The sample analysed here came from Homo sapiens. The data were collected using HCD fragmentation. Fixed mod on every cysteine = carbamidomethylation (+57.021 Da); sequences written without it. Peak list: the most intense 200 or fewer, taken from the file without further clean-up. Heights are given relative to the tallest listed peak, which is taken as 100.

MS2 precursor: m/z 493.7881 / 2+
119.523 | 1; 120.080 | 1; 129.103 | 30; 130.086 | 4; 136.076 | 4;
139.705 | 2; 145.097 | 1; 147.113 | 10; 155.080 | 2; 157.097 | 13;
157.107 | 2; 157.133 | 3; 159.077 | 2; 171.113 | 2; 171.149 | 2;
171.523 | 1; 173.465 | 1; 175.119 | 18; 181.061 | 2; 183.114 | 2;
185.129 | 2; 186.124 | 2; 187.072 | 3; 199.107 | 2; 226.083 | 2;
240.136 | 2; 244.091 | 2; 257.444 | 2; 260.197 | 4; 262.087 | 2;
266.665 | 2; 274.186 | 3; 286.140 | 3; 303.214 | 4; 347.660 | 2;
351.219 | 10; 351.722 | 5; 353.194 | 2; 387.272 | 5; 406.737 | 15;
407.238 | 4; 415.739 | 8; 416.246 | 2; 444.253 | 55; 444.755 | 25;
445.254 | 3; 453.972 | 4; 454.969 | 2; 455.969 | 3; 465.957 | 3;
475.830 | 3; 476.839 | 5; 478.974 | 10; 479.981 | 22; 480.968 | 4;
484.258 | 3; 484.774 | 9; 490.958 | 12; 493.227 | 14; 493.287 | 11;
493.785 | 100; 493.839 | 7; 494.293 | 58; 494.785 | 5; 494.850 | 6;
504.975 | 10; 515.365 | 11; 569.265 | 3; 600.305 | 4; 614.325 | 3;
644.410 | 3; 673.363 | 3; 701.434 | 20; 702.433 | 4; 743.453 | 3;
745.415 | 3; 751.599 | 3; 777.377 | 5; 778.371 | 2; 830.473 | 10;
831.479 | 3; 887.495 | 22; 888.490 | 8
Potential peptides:
#1 VGEGEKLVR (high)
PTMs: none
Explained intensity: 58%
Cleavages seen: 8 of 8
From protein: Spastin (SPAST, Q9UBP0)
Protein positions: 416-424
Observed mass: 985.562 Da
Fragment assignments: 129.103 is a2; 157.097 is b2; 157.107 is y1-H2O; 159.077 is internal GE-CO; 175.119 is y1; 187.072 is internal GE; 226.083 is internal GEG-H2O; 244.091 is internal GEG; 274.186 is y2; 286.140 is b3; 351.219 is y6^2+; 351.722 is y6^2+ M+1; 387.272 is y3; 406.737 is b8^2+; 407.238 is b8^2+ M+1; 415.739 is y7^2+; 444.253 is y8^2+; 444.755 is y8^2+ M+1; 445.254 is y8^2+ M+2; 484.774 is precursor-H2O^2+; 493.785 is precursor^2+; 515.365 is y4; 600.305 is b6; 644.410 is y5; 701.434 is y6; 702.433 is y6 M+1; 830.473 is y7; 831.479 is y7 M+1; 887.495 is y8